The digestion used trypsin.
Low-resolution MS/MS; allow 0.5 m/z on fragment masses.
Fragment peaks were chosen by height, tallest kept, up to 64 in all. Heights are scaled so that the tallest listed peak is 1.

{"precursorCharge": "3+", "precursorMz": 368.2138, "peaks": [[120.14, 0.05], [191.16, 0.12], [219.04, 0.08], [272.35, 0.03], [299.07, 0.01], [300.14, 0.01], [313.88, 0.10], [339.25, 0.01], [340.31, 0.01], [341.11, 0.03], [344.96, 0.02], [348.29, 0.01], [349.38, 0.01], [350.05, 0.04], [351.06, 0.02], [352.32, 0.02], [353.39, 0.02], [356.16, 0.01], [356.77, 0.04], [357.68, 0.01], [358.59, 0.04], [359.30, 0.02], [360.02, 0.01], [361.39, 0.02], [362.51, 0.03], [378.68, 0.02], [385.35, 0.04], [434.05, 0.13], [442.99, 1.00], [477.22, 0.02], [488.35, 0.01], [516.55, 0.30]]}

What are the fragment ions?
- y2, 272.35
- y3, 385.35
- y5++, 313.88
- y7++, 442.99
- y8++, 516.55
- b2, 219.04
- y7-H2O++, 434.05
- a2, 191.16
- precursor-H2O+++, 362.51
- F immonium, 120.14

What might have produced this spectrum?
* AFEEIKIPR: 0.99

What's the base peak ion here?
The m/z 442.99 peak is y7++, meaning the last 7 residues (EEIKIPR), charge 2+.